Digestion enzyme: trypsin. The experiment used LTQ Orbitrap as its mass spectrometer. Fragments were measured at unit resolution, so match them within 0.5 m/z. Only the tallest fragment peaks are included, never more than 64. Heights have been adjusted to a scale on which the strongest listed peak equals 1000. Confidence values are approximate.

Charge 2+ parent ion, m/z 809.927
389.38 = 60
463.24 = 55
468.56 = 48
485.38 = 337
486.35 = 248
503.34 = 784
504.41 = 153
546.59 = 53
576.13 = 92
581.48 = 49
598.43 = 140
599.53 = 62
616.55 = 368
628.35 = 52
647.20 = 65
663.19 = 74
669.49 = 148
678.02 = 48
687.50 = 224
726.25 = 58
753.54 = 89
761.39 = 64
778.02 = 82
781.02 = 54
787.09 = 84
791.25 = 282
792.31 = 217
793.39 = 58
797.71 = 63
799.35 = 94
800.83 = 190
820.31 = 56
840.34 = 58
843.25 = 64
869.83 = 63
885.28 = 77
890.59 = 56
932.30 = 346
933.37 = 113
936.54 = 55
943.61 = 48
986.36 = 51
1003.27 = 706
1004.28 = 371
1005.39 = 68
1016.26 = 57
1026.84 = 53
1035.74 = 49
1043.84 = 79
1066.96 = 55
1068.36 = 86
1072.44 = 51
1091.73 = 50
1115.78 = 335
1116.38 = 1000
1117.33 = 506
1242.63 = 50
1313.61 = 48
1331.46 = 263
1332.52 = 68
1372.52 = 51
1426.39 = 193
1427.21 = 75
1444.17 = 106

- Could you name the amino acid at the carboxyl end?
  The residue is arginine (R).

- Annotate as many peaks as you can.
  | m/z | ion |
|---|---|
| 503.34 | y4 |
| 616.55 | y5 |
| 687.50 | y6 |
| 753.54 | y13++ |
| 463.24 | b4 |
| 576.13 | b5 |
| 932.30 | b8 |
| 1003.27 | b9 |
| 1116.38 | b10 |
| 1331.46 | b12 |
| 986.36 | b9-NH3 |
| 1313.61 | b12-H2O |
| 663.19 | a6 |
| 791.25 | a7 |
| 800.83 | precursor-H2O++ |
| 504.41 | y4 13C |
| 933.37 | b8 13C |
| 1004.28 | b9 13C |
| 1117.33 | b10 13C |
| 1332.52 | b12 13C |

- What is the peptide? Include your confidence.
  [Acetyl]-AYGEIDQLAINTIR (0.99)